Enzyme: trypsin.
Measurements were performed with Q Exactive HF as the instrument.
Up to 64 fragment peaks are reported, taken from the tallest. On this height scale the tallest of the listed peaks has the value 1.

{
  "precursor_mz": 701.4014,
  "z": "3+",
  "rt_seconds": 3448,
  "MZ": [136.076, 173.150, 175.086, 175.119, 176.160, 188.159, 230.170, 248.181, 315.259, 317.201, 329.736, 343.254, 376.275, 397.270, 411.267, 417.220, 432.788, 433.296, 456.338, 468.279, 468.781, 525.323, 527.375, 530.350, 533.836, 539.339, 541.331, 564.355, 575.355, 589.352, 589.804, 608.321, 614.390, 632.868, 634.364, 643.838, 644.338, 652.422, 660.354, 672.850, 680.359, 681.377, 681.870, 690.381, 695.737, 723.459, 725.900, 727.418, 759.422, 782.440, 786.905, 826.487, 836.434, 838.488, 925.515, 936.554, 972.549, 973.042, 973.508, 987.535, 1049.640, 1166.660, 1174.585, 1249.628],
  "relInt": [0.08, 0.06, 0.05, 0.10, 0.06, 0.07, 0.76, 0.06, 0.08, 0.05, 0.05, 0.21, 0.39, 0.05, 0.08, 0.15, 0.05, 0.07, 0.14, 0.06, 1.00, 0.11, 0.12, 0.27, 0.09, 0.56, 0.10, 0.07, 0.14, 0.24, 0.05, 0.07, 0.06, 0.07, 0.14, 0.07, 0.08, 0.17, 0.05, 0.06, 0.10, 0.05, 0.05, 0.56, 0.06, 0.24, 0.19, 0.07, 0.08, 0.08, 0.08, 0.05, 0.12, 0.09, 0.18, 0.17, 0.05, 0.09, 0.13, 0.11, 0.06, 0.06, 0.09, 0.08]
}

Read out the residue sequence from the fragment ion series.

The precursor m/z of 701.4014 at charge 3+ translates to a neutral mass of 2101.182 Da.

The y series goes from the C-terminus, and its starting value is water plus a proton (19.018):
y1 376.275: +357.257 = K(+229.16)
y2 539.339: +163.064 = Y
y3 652.422: +113.083 = L/I
y4 723.459: +71.037 = A
y5 838.488: +115.029 = D
y6 925.515: +87.027 = S
y8 1166.660: +241.145 = a mass that would fit L/I + Q
Taking the last y ion from MH+ leaves 935.53 = an unread stretch

b ladder from the N-terminus, baseline proton = 1.007:
b(n) 936.554: +935.547 = an unread stretch
b(n) 1049.640: +113.086 = L/I

b 1049.640 plus y 925.515 differs from the neutral mass plus two protons by 128.04 = Q

Result: [gap 935.547]LQSDALYK[TMT6plex], incomplete where a mass is shown. Read L as L or I.

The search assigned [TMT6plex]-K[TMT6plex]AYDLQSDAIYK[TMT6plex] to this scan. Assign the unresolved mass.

Gap 935.547 -> [TMT6plex]-K[TMT6plex]AYD (935.548)
Total: 2101.203 Da calculated, 2101.182 Da from the precursor.

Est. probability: 99%
Peak assignments: 468.78 b4 2+, 230.17 whole tag, 539.34 y2, 690.38 b8 2+, 376.28 y1, 723.46 y4, 589.35 b6 2+, 725.90 b9 2+, 925.52 y6, 936.55 b4, 652.42 y3, 525.32 b5 2+, 838.49 y5, 411.27 b3 2+, 782.44 b10 2+, 136.08 immonium Y, 632.87 b7 2+, 695.74 prec-NH3 3+, 1166.66 y8, 1049.64 b5, 329.74 b2 2+, 681.87 b8-NH3 2+, 681.38 b8-H2O 2+
Likely interfering peptide: [TMT6plex]-SYQIDADRVVYSTK[TMT6plex]/3 at m/z 701.72, with 564.36 y3, 608.32 b3, 727.42 y4, 826.49 y5, 836.43 b5